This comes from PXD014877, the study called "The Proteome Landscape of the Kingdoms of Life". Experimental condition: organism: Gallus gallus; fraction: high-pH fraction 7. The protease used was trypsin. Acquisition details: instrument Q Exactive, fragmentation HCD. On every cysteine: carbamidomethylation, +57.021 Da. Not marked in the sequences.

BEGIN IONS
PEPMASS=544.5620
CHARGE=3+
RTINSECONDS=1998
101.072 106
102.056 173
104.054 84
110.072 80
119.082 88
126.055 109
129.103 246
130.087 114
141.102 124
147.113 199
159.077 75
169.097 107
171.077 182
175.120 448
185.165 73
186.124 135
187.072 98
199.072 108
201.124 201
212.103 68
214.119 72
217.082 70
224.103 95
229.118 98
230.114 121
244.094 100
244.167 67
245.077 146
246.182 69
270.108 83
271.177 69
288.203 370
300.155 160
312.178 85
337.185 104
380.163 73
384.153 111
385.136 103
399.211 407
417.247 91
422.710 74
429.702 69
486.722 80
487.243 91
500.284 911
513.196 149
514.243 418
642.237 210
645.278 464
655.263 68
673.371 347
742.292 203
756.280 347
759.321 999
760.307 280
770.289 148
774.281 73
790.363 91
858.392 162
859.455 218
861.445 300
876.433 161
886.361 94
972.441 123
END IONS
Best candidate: QSADEENVNMDSHR
ID confidence: very strong, 99%
Other possibilities: none close
PTMs: none
Elemental formula: C62H98N22O28S
Calculated mass: 1630.6642 Da
Error: +0.0 ppm
Cleavages seen: 8 of 13
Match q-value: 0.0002
Interpreted peaks:
ion	m/z
a1	101.07
imm. E	102.06
imm. M	104.05
imm. H	110.07
int SA	159.08
y1	175.12
int NV-CO	186.12
int AD	187.07
b2-NH3	199.07
int NV	214.12
int DE-CO	217.08
int EN	244.09
int DE	245.08
b3-NH3	270.11
y2	312.18
y6^2	380.16
b4-H2O	384.15
b4-NH3	385.14
y3	399.21
y7^2	429.70
y8^2	486.72
b5-H2O	513.20
y4	514.24
b6-H2O	642.24
y5	645.28
y6-NH3	742.29
b7-H2O	756.28
y6	759.32
b7	774.28
y7	858.39
y8	972.44